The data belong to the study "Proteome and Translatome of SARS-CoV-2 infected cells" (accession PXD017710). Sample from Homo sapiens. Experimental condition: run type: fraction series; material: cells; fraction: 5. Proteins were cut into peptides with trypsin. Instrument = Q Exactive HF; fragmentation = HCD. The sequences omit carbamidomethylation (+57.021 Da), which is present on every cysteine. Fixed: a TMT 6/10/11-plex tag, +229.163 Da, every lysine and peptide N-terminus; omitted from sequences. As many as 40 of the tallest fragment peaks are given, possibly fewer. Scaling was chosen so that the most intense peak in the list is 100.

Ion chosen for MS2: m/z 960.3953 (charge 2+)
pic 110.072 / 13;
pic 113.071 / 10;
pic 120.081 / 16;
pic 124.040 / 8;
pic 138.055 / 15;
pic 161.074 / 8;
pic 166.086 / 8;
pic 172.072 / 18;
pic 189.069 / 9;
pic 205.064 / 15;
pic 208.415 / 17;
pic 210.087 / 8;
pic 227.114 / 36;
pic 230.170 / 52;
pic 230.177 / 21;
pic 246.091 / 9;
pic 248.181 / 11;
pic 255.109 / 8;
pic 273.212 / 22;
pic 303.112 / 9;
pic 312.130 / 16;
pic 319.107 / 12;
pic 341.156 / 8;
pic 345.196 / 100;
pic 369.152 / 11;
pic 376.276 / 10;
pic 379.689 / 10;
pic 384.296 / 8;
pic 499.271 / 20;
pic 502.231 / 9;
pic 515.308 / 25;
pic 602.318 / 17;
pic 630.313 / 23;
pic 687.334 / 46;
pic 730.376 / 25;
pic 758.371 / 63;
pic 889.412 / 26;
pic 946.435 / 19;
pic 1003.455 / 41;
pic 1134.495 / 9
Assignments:
120.081	immonium F
161.074	internal GM-CO
166.086	y1
172.072	internal GGG
189.069	internal GM
205.064	internal GM[Oxidation]
230.170	tag ion
246.091	internal GMG
303.112	internal GGMG
319.107	internal GGGM[Oxidation]
345.196	b1
499.271	b3
602.318	a4
630.313	b4
687.334	b5
730.376	a6
758.371	b6
889.412	b7
946.435	b8
1003.455	b9
1134.495	b10
Hits:
1) DPGMGAMGGMGGGM[Oxidation]GGGMF (0.55)
2) DPGMGAMGGMGGGMGGGM[Oxidation]F (0.40)
Too few site-determining ions to place the modification firmly.
Protein: 60 kDa heat shock protein, mitochondrial (HSPD1, P10809)
Location: 555-573